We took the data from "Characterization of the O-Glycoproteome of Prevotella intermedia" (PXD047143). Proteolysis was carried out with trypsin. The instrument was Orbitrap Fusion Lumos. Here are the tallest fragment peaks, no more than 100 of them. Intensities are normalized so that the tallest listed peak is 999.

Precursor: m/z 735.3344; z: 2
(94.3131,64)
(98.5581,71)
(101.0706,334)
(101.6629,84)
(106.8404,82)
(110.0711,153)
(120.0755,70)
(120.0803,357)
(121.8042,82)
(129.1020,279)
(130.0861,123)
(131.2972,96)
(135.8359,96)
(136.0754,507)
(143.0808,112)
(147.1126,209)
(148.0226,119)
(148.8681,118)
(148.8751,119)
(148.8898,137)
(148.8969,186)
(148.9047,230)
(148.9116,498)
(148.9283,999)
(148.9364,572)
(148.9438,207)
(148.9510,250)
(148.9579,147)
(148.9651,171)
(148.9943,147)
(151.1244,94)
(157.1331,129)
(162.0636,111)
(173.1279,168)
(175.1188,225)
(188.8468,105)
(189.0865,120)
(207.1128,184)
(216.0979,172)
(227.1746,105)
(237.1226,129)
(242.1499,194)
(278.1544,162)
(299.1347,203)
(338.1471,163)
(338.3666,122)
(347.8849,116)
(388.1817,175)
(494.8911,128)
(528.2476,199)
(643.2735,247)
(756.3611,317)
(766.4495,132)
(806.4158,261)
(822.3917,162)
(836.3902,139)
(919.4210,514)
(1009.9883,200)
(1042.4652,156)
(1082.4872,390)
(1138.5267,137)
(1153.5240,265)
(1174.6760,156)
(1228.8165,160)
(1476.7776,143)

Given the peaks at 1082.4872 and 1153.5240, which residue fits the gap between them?
The peaks are 71.0368 apart, matching alanine (A) with residue mass 71.0371.

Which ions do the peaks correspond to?
y_1 (147.1126), y_2 (278.1544), y_4 (528.2476), y_5 (643.2735), y_6 (756.3611), y_7 (919.4210), y_8 (1082.4872), y_9 (1153.5240), b_2 (189.0865), b_4 (388.1817), y_1-H2O (129.1020), y_1-NH3 (130.0861), b_3-H2O (299.1347), immonium Q (101.0706), immonium Y (136.0754)

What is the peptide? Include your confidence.
TSQAYYIDSYMK (prob. 99%)

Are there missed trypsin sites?
No, none.

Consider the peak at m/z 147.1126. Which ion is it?
At m/z 147.1126 the ion is y_1, which denotes the last residue (K), charge 1+.